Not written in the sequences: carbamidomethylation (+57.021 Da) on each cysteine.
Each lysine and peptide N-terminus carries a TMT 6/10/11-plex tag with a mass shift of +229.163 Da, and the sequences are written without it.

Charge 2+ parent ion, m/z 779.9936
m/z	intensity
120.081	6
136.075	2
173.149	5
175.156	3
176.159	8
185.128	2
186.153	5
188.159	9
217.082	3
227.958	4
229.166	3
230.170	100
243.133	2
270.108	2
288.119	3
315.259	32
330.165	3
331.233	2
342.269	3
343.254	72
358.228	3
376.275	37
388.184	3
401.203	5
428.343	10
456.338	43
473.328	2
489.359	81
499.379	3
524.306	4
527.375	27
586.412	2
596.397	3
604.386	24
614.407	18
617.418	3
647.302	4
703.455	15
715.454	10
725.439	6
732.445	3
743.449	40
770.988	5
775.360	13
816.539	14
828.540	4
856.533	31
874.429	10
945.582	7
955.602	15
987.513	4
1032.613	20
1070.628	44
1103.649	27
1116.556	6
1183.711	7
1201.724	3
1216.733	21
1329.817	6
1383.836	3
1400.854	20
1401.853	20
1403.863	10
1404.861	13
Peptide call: LIASELVDLK 99%
Formula: C66[13C]8H129N13[15N]2O20
Calculated monoisotopic mass: 1557.9747 Da
Precursor mass error: -1.3 ppm
Matched intensity: 81%
Protein match: Isoleucine--tRNA ligase, cytoplasmic (IleRS, Q8MSW0)
Location: 1076-1085
Species: Drosophila melanogaster
Stretches of unproven order: none
Matched peaks:
120.081	6	unassigned
136.075	2	unassigned
173.149	5	unassigned
175.156	3	unassigned
176.159	8	unassigned
185.128	2	internal-IA
186.153	5	unassigned
188.159	9	unassigned
217.082	3	internal-SE
227.958	4	unassigned
229.166	3	unassigned
230.170	100	intact tag
243.133	2	internal-EL
270.108	2	internal-ASE-H2O
288.119	3	internal-ASE
315.259	32	a_1
330.165	3	internal-SEL
331.233	2	unassigned
342.269	3	unassigned
343.254	72	b_1
358.228	3	unassigned
376.275	37	y_1
388.184	3	unassigned
401.203	5	internal-IASE
428.343	10	a_2
456.338	43	b_2
473.328	2	unassigned
489.359	81	y_2
499.379	3	a_3
524.306	4	unassigned
527.375	27	b_3
586.412	2	a_4
596.397	3	b_4-H2O
604.386	24	y_3
614.407	18	b_4
617.418	3	unassigned
647.302	4	unassigned
703.455	15	y_4
715.454	10	a_5
725.439	6	b_5-H2O
732.445	3	unassigned
743.449	40	b_5
770.988	5	precursor-H2O^2
775.360	13	unassigned
816.539	14	y_5
828.540	4	a_6
856.533	31	b_6
874.429	10	unassigned
945.582	7	y_6
955.602	15	b_7
987.513	4	unassigned
1032.613	20	y_7
1070.628	44	b_8
1103.649	27	y_8
1116.556	6	unassigned
1183.711	7	b_9
1201.724	3	unassigned
1216.733	21	y_9
1329.817	6	unassigned
1383.836	3	unassigned
1400.854	20	unassigned
1401.853	20	unassigned
1403.863	10	unassigned
1404.861	13	unassigned

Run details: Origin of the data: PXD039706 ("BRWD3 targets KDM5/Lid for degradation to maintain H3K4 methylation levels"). Source species: Drosophila melanogaster. Conditions of this sample: material: embryos; time: 18-24 h after egg laying; extract: anti-HA immunoprecipitation; mixed conditions: BRWD3-HA IP and Oregon-R control IP, 3 replicates each. Digest: trypsin. The peptide ions were fragmented by HCD; the mass spectrometer was Orbitrap Fusion.